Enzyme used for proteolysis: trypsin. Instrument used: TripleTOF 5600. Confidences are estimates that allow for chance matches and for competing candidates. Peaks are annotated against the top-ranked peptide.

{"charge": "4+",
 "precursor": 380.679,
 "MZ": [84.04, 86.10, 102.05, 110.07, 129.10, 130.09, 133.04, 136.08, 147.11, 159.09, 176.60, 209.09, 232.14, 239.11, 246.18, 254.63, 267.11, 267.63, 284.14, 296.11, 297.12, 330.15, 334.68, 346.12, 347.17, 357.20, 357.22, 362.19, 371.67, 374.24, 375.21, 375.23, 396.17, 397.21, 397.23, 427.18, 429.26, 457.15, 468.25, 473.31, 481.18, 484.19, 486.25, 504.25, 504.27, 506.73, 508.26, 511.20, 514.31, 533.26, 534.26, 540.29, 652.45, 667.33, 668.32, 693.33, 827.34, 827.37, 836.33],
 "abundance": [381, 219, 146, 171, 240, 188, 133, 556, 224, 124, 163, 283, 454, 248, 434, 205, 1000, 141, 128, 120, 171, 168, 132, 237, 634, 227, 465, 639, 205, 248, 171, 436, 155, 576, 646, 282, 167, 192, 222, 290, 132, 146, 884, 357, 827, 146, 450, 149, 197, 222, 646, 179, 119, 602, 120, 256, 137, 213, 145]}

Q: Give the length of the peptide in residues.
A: Its length is 12 residues.

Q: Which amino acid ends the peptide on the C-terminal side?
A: K, lysine.

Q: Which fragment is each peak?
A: 246.18 y2 | 375.23 y3 | 504.27 y4 | 667.33 y5 | 827.37 y6 | 506.73 y8(2+) | 267.11 b2 | 508.26 b4 | 254.63 b4(2+) | 693.33 b6 | 347.17 b6(2+) | 427.18 b7(2+) | 129.10 y1-H2O | 130.09 y1-NH3 | 357.22 y3-H2O | 486.25 y4-H2O | 362.19 b3-H2O | 836.33 b7-NH3 | 239.11 a2 | 346.12 int(ANC(cam)) | 84.04 imm. E-H2O | 86.10 imm. L/I | 102.05 imm. E | 110.07 imm. H | 133.04 imm. C(cam) | 136.08 imm. Y

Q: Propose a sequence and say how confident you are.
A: HELQANC(cam)YEEVK
Match confidence: 99%